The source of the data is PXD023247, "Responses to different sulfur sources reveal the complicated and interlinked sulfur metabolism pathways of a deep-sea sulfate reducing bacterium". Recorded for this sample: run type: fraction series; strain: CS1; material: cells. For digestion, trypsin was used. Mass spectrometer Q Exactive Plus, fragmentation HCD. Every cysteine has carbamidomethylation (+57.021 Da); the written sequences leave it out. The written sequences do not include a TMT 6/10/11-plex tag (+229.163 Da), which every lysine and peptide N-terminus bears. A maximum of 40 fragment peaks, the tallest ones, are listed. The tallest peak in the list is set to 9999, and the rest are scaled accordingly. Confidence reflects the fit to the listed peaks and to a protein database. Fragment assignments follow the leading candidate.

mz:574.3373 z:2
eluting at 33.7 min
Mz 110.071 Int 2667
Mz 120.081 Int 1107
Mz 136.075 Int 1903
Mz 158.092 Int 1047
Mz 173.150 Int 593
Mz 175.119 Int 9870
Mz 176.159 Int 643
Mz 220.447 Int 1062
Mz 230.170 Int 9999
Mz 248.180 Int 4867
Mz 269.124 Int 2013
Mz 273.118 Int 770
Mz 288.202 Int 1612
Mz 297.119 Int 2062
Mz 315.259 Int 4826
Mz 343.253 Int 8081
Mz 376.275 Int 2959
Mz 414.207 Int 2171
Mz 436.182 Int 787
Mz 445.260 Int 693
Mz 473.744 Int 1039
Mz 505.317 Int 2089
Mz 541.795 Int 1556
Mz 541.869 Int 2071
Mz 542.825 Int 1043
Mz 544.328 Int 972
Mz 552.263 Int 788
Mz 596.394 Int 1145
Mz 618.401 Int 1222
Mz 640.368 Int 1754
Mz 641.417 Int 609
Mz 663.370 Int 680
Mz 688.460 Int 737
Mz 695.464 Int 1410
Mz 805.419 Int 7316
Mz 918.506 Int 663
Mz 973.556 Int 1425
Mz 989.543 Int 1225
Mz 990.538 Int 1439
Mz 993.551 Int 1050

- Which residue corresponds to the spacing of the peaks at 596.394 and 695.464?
  A residue mass of 99.068, that of valine (V), matches the observed gap of 99.070.

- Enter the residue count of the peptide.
  Residue count: 8.

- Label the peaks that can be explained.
  175.119 = y1 +R | 805.419 = y7 | 343.253 = b1 +L | 596.394 = b4 +PVG | 695.464 = b5 +V | 973.556 = b7 +YD | 158.092 = y1-NH3 | 273.118 = y2-NH3 | 436.182 = y3-NH3 | 315.259 = a1 | 136.075 = imm(Y) | 230.170 = cleaved tag

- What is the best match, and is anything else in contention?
  LPVGVYDR [confident]

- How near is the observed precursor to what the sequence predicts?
  0.0 ppm, based on a calculated m/z of 574.3373.

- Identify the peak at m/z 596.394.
  mz=596.394; ion=b4; description=the first 4 residues (LPVG), charge 1+

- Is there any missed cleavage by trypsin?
  Missed sites: 0.